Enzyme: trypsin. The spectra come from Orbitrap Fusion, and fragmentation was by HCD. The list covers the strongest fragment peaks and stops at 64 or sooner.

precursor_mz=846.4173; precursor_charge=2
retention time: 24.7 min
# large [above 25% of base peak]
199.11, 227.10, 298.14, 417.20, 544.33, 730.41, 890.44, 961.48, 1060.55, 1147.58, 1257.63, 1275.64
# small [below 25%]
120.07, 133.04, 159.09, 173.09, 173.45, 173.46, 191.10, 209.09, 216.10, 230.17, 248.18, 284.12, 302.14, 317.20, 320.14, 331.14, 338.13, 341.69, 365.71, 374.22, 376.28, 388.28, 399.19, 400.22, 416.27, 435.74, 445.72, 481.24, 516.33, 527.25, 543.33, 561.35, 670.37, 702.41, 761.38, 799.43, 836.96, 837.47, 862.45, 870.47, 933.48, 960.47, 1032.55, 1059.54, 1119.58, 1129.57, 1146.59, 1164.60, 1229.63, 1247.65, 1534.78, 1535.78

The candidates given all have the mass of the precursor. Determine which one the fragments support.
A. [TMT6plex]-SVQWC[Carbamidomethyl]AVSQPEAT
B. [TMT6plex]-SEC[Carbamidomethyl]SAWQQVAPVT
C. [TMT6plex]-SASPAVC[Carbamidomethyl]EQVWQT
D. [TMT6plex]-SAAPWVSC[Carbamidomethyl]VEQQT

(A)
In terms of matched b and y ions, the counts are 13 for A, 2 for B, 2 for C and 2 for D.

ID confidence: very high
Peak assignments: 961.48: b6+, 227.10: int PE, 417.20: y4+, 1060.55: b7+, 298.14: int PEA, 544.33: b3+, 890.44: b5+, 730.41: b4+, 1147.58: b8+, 1275.64: b9+, 199.11: int PE-CO, 1257.63: b9-H2O+, 1129.57: b8-H2O+, 399.19: y4-H2O+, 416.27: b2+, 1032.55: a7+, 862.45: a5+, 933.48: a6+, 230.17: tag ion, 1247.65: a9+, 216.10: int SQ, 702.41: a4+, 317.20: b1+, 159.09: immonium W, 527.25: y5-H2O+, 173.09: y2-H2O+, 133.04: immonium C(cam), 320.14: y3+, 191.10: y2+, 120.07: y1+, 516.33: a3+, 302.14: y3-H2O+, 209.09: int PE-H2O, 388.28: a2+, 1119.58: a8+, 331.14: int C[Carbamidomethyl]AV